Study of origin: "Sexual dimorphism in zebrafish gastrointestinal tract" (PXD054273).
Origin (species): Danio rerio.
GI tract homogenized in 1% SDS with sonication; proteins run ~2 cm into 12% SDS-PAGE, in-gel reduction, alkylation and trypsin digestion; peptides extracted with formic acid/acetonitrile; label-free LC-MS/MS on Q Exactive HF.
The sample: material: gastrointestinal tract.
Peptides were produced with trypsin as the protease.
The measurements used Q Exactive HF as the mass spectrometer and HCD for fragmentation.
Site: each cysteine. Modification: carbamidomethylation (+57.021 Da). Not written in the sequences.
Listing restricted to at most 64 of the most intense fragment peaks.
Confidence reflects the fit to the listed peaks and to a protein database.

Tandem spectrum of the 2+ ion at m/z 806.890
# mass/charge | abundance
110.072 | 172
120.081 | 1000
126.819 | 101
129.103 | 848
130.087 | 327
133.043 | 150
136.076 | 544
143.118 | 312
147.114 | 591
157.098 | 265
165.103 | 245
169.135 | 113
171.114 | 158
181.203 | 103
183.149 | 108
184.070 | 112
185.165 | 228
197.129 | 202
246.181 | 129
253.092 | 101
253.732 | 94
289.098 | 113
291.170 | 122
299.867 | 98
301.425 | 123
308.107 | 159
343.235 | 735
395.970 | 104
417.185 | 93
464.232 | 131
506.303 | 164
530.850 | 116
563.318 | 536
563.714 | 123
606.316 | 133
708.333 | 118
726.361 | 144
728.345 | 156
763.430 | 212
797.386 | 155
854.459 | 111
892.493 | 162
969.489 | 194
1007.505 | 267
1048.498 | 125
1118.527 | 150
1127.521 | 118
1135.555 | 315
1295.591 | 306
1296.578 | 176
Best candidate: GIFCQDESIGYPVK, confident, 99%
Elemental formula: C72H109N17O23S
Calculated mass: 1611.7603 Da
Share of listed intensity explained: 66%
Cleavages seen: 11 of 13
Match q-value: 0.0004
From protein: Phospholipid phosphatase 2b (plpp2b, A0A8M1PDR3)
Location: 38-51
Taxon: Danio rerio
Identified fragments:
m/z 147.114: y(1)
m/z 246.181: y(2)
m/z 343.235: y(3)
m/z 506.303: y(4)
m/z 563.318: y(5)
m/z 763.430: y(7)
m/z 892.493: y(8)
m/z 1007.505: y(9)
m/z 1135.555: y(10)
m/z 1295.591: y(11)
m/z 171.114: b(2)
m/z 129.103: y(1)-H2O
m/z 130.087: y(1)-NH3
m/z 1118.527: y(10)-NH3
m/z 143.118: a(2)
m/z 169.135: internal-PV-CO
m/z 197.129: internal-PV
m/z 289.098: internal-CQ
m/z 308.107: internal-FC
m/z 120.081: imm(F)
m/z 133.043: imm(C(cam))
m/z 136.076: imm(Y)